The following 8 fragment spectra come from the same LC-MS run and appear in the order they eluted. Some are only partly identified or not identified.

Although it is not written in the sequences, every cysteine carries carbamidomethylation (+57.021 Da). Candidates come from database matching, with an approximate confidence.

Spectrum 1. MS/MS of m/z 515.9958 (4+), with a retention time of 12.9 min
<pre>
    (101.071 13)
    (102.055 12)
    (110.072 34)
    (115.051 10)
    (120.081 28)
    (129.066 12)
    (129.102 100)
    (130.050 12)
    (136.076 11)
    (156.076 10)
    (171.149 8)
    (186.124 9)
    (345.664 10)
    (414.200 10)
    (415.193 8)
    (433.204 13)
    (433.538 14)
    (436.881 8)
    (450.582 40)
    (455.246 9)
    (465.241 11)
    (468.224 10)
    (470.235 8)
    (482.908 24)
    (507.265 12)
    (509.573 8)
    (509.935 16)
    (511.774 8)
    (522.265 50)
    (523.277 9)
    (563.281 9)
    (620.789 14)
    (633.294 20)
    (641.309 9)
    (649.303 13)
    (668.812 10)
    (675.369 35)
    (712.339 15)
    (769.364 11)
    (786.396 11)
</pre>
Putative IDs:
- GGGR[Dimethyl]GGGGGAGKGGGGDGGGQGGKGGF (0.35)
Annotated peaks:
ion	m/z
y5+	465.241
y6+	522.265
b2+	115.051
b9+	641.309
b10+	712.339
b11+	769.364
b16++	563.281
b17++	620.789
b17+++	414.200
b18++	649.303
b18+++	433.204
y7-NH3+	633.294
y8-NH3++	345.664
b19-H2O++	668.812
Q immonium	101.071
F immonium	120.081
b18+++ isotope	433.538

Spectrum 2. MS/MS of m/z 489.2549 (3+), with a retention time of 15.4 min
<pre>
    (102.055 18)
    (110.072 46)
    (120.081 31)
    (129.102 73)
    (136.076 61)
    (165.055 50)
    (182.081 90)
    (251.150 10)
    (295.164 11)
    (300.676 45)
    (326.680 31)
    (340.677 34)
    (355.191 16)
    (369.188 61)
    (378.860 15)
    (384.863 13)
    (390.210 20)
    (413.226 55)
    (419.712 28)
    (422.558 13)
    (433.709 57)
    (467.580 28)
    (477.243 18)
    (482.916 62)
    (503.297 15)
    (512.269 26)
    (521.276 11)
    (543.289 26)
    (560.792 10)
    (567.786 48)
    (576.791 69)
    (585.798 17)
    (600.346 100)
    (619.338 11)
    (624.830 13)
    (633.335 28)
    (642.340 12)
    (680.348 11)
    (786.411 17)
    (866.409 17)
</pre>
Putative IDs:
- TVRADHGEPIGRGT (0.90)
Annotated peaks:
ion	m/z
y4+	390.210
y5+	503.297
y6+	600.346
y6++	300.676
y8+	786.411
b5+	543.289
b6+	680.348
b6++	340.677
b7++	369.188
b8+	866.409
b8++	433.709
y1-H2O+	102.055
H immonium	110.072

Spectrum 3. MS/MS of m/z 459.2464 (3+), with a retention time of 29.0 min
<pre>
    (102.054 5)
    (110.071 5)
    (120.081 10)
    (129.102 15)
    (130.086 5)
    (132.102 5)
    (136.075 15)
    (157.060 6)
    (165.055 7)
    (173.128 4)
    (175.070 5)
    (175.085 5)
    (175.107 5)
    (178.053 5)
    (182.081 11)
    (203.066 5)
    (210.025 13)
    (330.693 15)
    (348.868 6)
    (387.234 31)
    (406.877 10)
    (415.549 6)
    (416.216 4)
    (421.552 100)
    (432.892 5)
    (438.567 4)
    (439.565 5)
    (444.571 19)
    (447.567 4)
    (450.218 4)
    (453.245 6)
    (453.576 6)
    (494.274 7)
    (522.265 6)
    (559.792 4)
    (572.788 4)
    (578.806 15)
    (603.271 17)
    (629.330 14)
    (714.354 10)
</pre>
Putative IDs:
- TTERDSLRERL (0.60)
Annotated peaks:
ion	m/z
y1+	132.102
y6++	387.234
y8+++	348.868
b5+	603.271
y9-NH3++	578.806
y10-NH3++	629.330
a2+	175.107
precursor-H2O+++	453.245
precursor-NH3+++	453.576
E immonium	102.054

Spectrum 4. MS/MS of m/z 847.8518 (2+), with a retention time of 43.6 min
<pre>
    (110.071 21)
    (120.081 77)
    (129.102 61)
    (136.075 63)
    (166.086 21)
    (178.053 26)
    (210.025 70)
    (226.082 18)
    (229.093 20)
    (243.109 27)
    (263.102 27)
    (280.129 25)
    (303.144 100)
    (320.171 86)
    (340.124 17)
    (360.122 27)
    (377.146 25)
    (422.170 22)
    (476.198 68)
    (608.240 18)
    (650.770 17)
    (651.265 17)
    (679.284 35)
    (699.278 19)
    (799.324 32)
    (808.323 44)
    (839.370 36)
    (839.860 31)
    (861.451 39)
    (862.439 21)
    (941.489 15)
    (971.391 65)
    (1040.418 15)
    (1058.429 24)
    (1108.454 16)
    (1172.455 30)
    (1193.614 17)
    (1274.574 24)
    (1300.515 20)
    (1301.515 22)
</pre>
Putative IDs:
- YRPM[Oxidation]DEYSNQNNF picked at isotope +1 (0.99)
Annotated peaks:
ion	m/z
y1+	166.086
y2+	280.129
b2+	320.171
b5+	679.284
b6+	808.323
b7+	971.391
b8+	1058.429
b9+	1172.455
b10+	1300.515
b10++	650.770
y2-NH3+	263.102
y3-NH3+	377.146
b2-NH3+	303.144
b8-H2O+	1040.418
b11-NH3++	699.278
int. NN	229.093
int. NQ	243.109
int. PM[Oxidation]D	360.122
F immonium	120.081
Y immonium	136.075
b10+ isotope	1301.515

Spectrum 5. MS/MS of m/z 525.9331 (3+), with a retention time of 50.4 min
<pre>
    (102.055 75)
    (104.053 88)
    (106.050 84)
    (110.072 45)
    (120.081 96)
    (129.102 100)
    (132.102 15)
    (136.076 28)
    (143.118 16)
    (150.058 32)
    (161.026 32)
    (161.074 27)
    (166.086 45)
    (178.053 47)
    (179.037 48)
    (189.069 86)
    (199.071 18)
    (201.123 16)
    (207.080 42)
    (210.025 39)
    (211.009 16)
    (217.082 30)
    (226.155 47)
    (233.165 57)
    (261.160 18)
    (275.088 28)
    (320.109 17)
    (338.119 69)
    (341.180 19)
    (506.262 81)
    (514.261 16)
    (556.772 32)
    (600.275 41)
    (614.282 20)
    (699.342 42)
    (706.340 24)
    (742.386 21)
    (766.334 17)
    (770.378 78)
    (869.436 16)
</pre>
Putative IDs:
- AQREDVAVAEPKDF picked at isotope +1 (0.90)
Annotated peaks:
ion	m/z
y1+	166.086
y4+	506.262
y6+	706.340
b5+	600.275
b6+	699.342
b7+	770.378
a7+	742.386
int. PKD	341.180
E immonium	102.055
F immonium	120.081

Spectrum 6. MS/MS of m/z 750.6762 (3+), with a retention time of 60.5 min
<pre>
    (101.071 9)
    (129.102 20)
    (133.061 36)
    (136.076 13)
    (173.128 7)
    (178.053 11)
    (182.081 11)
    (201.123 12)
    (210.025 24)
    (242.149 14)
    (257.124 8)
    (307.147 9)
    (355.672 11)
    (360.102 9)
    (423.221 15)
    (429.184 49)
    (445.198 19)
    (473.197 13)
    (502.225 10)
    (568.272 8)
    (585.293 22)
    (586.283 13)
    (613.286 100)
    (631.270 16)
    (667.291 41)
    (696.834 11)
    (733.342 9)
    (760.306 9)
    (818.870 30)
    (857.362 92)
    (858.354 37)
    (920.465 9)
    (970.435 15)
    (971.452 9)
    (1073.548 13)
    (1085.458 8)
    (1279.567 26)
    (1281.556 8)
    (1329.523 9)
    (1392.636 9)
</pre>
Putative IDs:
- RCQPAPPIDEDLPEERPDD picked at isotope +1 (0.99)
Annotated peaks:
ion	m/z
y4+	502.225
y5+	631.270
y6+	760.306
y7+	857.362
y7++	429.184
y8+	970.435
y9+	1085.458
y11+	1329.523
y14++	818.870
b3+	445.198
b5+	613.286
b5++	307.147
b6++	355.672
b8+	920.465
b11+	1279.567
b12+	1392.636
b12++	696.834
a5+	585.293
int. DED	360.102
int. PPID	423.221
int. PPIDED	667.291
Q immonium	101.071

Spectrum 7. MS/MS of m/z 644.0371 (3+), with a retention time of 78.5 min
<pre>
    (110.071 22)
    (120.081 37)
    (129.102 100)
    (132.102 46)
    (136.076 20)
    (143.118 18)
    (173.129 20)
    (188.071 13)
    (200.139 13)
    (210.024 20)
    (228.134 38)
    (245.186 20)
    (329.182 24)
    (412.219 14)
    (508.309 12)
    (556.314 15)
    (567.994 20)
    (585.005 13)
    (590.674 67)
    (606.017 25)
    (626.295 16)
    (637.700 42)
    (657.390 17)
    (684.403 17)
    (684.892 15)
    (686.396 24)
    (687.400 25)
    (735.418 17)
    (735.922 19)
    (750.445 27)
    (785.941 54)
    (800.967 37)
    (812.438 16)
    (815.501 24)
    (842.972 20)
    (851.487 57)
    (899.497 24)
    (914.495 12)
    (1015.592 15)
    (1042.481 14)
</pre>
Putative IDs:
- GGLTTKVQESLKKQEGLL picked at isotope +1 (0.99)
Annotated peaks:
ion	m/z
y1+	132.102
y2+	245.186
y6+	687.400
y7+	815.501
y9++	508.309
y12++	686.396
y13++	750.445
y14++	800.967
y15++	851.487
y15+++	567.994
b3+	228.134
b4+	329.182
b7+	657.390
b9+	914.495
b16++	842.972
b5-H2O+	412.219
a3+	200.139
precursor-H2O+++	637.700

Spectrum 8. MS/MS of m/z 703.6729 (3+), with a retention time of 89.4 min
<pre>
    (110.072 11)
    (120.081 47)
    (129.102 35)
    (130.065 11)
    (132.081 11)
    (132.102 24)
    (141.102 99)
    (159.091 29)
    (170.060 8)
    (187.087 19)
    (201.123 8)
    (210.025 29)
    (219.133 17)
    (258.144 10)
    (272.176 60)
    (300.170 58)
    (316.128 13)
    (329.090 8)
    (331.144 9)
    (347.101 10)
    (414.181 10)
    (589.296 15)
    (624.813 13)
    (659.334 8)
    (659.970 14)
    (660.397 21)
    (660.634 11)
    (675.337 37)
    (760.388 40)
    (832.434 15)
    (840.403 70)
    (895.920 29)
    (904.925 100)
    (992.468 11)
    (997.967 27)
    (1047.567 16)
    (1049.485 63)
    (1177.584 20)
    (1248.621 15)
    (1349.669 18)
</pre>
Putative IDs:
- IWECGITAKGCGDLCRVL picked at isotope +1 (0.99)
Annotated peaks:
ion	m/z
y1+	132.102
y7+	832.434
y8+	992.468
y9+	1049.485
y10+	1177.584
y10++	589.296
y11+	1248.621
y11++	624.813
y12+	1349.669
y12++	675.337
y14++	760.388
y15++	840.403
y16++	904.925
y17++	997.967
b2+	300.170
y16-H2O++	895.920
a2+	272.176
int. WE	316.128
int. ECG-H2O	329.090
int. CGI	331.144
int. ECG	347.101
W immonium	159.091

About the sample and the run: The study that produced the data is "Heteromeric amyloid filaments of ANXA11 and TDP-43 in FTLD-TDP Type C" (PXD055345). The sample derives from Homo sapiens. Sarkosyl-insoluble filaments were extracted from cortex of individuals with FTLD-TDP Type C and analysed by chymotryptic peptide mass spectrometry. The aim was to identify the proteins that make up the filaments, including ANXA11 together with TDP-43. Runs are STAGE-tip peptide fractions from two individuals. Conditions of this sample: material: prefrontal cortex, sarkosyl-insoluble filament extract; clinical group: FTLD-TDP type C; extract: sarkosyl-insoluble, chymotrypsin digest; fraction: 1. Digest: chymotrypsin. MS instrument: Q Exactive Plus | fragmentation: HCD.